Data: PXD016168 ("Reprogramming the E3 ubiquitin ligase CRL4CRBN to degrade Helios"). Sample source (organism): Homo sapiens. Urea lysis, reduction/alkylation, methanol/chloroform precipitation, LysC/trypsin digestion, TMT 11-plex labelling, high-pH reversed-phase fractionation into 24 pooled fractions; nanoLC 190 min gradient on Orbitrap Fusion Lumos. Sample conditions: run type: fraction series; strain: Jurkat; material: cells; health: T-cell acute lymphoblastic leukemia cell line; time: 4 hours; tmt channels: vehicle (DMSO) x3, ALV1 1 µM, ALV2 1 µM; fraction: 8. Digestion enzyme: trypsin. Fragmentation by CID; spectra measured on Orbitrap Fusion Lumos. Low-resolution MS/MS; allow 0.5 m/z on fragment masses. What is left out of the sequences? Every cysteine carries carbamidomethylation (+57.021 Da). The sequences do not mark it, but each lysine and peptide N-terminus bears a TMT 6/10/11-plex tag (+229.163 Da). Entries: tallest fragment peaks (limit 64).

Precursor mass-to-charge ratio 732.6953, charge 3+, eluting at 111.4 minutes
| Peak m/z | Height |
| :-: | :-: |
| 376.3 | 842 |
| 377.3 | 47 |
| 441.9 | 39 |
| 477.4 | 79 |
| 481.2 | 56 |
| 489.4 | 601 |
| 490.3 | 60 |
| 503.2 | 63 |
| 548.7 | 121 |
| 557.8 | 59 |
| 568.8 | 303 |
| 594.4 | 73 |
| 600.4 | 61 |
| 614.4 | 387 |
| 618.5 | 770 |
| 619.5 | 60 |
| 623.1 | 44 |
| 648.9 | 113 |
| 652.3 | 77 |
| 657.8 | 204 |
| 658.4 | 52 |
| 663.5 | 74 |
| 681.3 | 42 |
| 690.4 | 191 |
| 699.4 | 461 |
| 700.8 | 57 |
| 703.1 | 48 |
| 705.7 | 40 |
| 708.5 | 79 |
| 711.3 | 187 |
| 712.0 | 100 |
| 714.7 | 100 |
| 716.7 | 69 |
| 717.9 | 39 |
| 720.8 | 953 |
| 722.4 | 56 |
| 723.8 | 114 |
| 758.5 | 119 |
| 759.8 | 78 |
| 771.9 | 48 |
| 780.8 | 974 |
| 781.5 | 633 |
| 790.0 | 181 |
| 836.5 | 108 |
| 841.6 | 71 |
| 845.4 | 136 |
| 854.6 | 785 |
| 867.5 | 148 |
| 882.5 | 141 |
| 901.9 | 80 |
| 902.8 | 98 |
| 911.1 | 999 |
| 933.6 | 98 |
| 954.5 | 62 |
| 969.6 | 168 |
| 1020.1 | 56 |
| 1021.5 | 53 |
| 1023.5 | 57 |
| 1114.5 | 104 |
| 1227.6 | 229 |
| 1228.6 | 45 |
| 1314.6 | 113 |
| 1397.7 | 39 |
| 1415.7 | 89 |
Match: DFCSQSCLSTYELK, probability 99%
Modifications: only the fixed ones
Chemical formula: C89[13C]8H152N20[15N]2O31S2
Theoretical neutral mass: 2195.0644 Da
Share of listed intensity explained: 72%
Bonds covered: 10 of 13
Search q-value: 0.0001
Source protein: Zinc finger MYM-type protein 4 (ZMYM4, Q5VZL5)
Location: 415-428
Assigned peaks: 911.1 = b13++, 780.8 = b11-H2O++, 376.3 = y1, 854.6 = b12++, 618.5 = y3, 781.5 = y4, 489.4 = y2, 699.4 = b10-H2O++, 614.4 = b8++, 1227.6 = b8, 657.8 = b9++, 711.3 = a4, 790.0 = b11++, 969.6 = y6, 867.5 = b5, 882.5 = y5, 845.4 = b12-H2O++, 648.9 = b9-H2O++, 1314.6 = b9, 1114.5 = b7, 1415.7 = b10, 708.5 = b10++, 652.3 = b3, 954.5 = b6, 600.4 = y3-H2O, 619.5 = y3 13C, 490.3 = y2 13C, 557.8 = b7++, 377.3 = y1 13C, 1228.6 = b8 13C, 1397.7 = b10-H2O, 441.9 = y5++